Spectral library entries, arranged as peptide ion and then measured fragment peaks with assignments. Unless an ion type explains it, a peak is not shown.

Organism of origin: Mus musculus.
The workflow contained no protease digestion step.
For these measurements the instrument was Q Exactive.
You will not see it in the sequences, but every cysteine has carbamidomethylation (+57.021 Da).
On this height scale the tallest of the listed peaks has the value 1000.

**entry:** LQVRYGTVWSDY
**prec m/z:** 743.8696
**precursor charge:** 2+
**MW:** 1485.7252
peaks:
917.517  1000 (b8+),
159.091  702 (imm W),
1103.598  678 (b9+),
136.075  540 (imm Y),
182.081  531 (y1+),
889.526  441 (a8+),
1075.600  389 (a9+),
297.107  295 (y2+),
1190.622  282 (b10+),
203.066  236 (SD internal),
242.149  229 (b2+),
818.454  218 (b7+),
1245.590  205 (y10+),
1305.653  172 (b11+),
384.139  128 (y3+),
274.119  111 (WS internal),
389.144  108 (WSD internal),
570.214  104 (y4+),
497.316  99 (b4+),
101.069  96 (imm Q),
201.123  78 (TV internal),
1287.632  72 (b11-H2O+),
1162.635  71 (a10+),
800.439  67 (b7-H2O+),
1146.503  64 (y9+),
373.183  62 (VWS internal),
175.071  60 (SD-CO internal),
899.496  57 (b8-H2O+),
173.128  55 (TV-CO internal),
225.122  51 (b2-NH3+)
Estimated confidence: confident